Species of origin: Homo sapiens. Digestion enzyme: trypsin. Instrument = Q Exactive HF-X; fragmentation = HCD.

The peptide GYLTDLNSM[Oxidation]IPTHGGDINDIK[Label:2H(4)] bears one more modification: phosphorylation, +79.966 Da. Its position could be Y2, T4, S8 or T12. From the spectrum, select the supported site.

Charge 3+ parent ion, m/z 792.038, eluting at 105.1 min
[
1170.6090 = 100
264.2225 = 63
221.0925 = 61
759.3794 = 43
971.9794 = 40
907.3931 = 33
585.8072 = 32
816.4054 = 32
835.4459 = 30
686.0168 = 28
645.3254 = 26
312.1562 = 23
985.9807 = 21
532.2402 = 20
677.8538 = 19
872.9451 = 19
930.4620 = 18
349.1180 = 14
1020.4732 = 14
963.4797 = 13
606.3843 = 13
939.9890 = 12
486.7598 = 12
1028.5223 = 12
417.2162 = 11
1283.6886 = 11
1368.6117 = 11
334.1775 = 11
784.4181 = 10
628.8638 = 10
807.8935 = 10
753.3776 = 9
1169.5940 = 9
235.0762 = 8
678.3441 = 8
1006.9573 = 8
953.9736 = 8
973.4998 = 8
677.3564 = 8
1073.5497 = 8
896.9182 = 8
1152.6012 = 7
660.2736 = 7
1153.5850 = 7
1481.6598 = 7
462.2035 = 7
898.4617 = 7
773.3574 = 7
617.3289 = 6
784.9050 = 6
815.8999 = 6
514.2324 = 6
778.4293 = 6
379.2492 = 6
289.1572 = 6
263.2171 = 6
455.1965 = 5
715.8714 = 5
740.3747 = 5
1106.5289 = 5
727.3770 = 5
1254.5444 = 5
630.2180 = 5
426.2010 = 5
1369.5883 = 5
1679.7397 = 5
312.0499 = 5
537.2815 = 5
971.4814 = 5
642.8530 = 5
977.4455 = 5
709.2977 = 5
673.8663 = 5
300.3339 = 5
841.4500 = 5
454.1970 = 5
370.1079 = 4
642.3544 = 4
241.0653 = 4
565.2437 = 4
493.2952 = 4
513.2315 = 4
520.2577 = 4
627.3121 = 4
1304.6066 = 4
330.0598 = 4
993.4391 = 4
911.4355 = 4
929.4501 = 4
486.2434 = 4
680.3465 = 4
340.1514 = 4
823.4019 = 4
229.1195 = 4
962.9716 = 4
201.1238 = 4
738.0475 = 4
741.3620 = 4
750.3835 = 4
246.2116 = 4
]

b(2) at 221.0925 and b(3) at 334.1775: consistent with T4, not with Y2. The ions y(15)^2+ at 816.4054, y(16)^2+ at 872.9451 and y(17)^2+ at 930.4620 fit T4 and not S8. The ions y(11)^2+ at 585.8072, y(15)^2+ at 816.4054 and y(11) at 1170.6090 fit T4 and not T12. The modification is on T4: GYLT[Phospho]DLNSM[Oxidation]IPTHGGDINDIK[Label:2H(4)].

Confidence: 99%
Fragment matches:
y(11) 1170.6090
y(2) 264.2225
b(2) 221.0925
y(14)^2+ 759.3794
y(18)-H3PO4^2+ 971.9794
y(11)^2+ 585.8072
y(15)^2+ 816.4054
y(8) 835.4459
b(6)-H3PO4 645.3254
b(5)-H3PO4 532.2402
y(16)^2+ 872.9451
y(17)^2+ 930.4620
int(NSM[Oxidation]) 349.1180
y(5) 606.3843
y(9)^2+ 486.7598
y(19)-H3PO4^2+ 1028.5223
b(4)-H3PO4 417.2162
y(12) 1283.6886
b(3) 334.1775
y(15)-NH3^2+ 807.8935
int(SM[Oxidation]) 235.0762
b(19)-H3PO4^2+ 1006.9573
y(10) 1073.5497
y(11)-H2O 1152.6012
y(11)-NH3 1153.5850
int(LNSM[Oxidation]) 462.2035
y(17)-CH4SO^2+ 898.4617
y(7) 778.4293
y(3) 379.2492
y(13)^2+ 715.8714
b(10)-H3PO4 1106.5289
b(5) 630.2180
y(10)^2+ 537.2815
y(12)^2+ iso1 642.8530
y(12)^2+ 642.3544
y(4) 493.2952
b(12)-H3PO4 1304.6066
b(9)-H3PO4 993.4391
int(DL) 229.1195
int(DL-CO) 201.1238
y(14)-H2O^2+ 750.3835
y(2)-H2O 246.2116